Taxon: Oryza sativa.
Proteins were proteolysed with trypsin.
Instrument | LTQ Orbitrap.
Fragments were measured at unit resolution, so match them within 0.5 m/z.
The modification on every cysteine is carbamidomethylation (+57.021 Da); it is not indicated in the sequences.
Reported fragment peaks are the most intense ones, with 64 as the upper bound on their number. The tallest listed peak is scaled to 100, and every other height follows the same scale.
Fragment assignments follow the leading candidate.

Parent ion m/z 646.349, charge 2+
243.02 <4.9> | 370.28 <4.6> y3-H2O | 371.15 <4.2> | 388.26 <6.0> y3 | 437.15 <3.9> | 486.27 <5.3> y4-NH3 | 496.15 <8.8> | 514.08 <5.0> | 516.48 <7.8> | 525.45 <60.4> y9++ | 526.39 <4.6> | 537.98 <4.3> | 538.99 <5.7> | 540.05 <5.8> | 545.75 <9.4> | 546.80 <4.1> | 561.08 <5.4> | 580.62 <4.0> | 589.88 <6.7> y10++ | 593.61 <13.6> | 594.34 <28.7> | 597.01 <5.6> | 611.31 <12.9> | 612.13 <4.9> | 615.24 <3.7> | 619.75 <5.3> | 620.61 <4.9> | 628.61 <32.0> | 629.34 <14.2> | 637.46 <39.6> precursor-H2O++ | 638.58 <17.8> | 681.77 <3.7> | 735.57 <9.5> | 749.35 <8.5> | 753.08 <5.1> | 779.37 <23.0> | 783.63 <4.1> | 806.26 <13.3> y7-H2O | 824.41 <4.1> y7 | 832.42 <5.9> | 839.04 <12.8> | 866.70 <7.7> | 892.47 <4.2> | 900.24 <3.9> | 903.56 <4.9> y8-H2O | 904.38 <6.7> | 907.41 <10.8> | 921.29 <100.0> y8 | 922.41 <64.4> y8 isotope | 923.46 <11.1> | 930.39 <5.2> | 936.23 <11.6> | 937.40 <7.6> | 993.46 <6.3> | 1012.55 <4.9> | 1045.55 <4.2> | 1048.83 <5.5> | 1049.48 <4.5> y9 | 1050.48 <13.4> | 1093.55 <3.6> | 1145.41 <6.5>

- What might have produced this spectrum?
  #1 LEKPASYDQIK	secure, 99%

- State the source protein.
  Glyceraldehyde-3-phosphate dehydrogenase 2, cytosolic (GAPC2, Q7FAH2), residues 251 to 261 (shared; other genes: 4).

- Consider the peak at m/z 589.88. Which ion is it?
  At m/z 589.88 the ion is y10++, which denotes the last 10 residues (EKPASYDQIK), charge 2+.